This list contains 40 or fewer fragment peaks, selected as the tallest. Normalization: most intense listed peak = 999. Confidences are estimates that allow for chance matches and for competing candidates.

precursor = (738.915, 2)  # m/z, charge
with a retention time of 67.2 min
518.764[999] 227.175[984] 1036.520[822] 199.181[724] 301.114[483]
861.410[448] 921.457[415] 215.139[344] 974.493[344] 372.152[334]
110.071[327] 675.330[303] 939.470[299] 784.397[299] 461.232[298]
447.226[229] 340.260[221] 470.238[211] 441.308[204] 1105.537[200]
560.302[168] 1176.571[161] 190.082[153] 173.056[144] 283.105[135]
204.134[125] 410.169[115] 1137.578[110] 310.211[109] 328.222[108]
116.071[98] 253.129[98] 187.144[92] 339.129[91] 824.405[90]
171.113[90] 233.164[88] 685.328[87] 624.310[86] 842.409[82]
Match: LILTPPAFSGQVHP - 0.99
Modifications: none
Calculated mass: 1475.8136 Da
Intensity explained: 63%
Bond coverage: 8 of 13
Protein: Glycine N-acyltransferase-like protein (GLYATL3, E1BI09)
Residues: 274-287
Order not fixed by the main ion series: A7-F8, S9-V12
What each peak is: 518.764 = y10^2+ | 227.175 = b2 | 1036.520 = y10 | 199.181 = a2 | 921.457 = y9-H2O | 215.139 = int(LT) | 110.071 = imm H | 939.470 = y9 | 461.232 = y9-H2O^2+ | 340.260 = b3 | 470.238 = y9^2+ | 441.308 = b4 | 1137.578 = y11 | 310.211 = int(ILT-H2O) | 328.222 = int(ILT) | 116.071 = y1 | 253.129 = y2 | 187.144 = int(LT-CO) | 824.405 = y8-H2O | 624.310 = y6 | 842.409 = y8

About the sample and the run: Source organism: Bos taurus. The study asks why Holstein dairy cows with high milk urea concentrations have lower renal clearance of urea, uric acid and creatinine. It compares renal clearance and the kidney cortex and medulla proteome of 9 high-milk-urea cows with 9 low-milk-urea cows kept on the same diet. Sample conditions: strain: German Holstein; material: kidney cortex and medulla; medium: total mixed ration, 15% crude protein. Protease for the digest: trypsin. Source instrument: Q Exactive HF.